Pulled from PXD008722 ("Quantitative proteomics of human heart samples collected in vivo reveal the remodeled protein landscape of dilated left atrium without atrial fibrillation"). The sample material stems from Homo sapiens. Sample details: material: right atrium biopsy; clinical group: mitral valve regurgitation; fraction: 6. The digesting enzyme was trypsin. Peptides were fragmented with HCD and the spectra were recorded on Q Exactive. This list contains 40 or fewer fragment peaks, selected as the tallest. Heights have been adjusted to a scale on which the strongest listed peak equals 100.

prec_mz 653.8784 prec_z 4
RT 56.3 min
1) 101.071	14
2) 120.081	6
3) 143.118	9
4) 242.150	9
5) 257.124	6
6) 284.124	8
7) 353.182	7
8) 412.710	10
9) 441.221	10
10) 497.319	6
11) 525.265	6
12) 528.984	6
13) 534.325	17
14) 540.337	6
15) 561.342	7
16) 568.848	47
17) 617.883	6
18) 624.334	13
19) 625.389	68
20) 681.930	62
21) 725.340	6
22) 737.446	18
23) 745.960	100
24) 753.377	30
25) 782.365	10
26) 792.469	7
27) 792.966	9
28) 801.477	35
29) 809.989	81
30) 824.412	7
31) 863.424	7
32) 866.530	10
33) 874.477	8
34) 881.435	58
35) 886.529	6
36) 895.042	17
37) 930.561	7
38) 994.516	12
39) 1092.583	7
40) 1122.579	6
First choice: VPADLGAEAGLQQLLGALRELPRPK
Posterior probability: 0.85
Calculated mass: 2611.4810 Da
Precursor mass error: +1.3 ppm
Intensity explained: 84%
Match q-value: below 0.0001
Source protein: Sepiapterin reductase (SPR, P35270)
Measured neutral mass: 2611.484 Da
Ions assigned: 101.071 is immonium Q, 242.150 is LQ internal, 257.124 is QQ internal, 284.124 is PAD internal, 497.319 is y4, 525.265 is PADLGA internal, 540.337 is y9^2+, 568.848 is y10^2+, 624.334 is b7, 625.389 is y11^2+, 681.930 is y12^2+, 737.446 is y13-NH3^2+, 745.960 is y13^2+, 753.377 is b8, 801.477 is y14-NH3^2+, 809.989 is y14^2+, 824.412 is b9, 863.424 is b10-H2O, 866.530 is y15^2+, 881.435 is b10, 886.529 is y16-NH3^2+, 895.042 is y16^2+, 930.561 is y17^2+, 994.516 is b11, 1122.579 is b12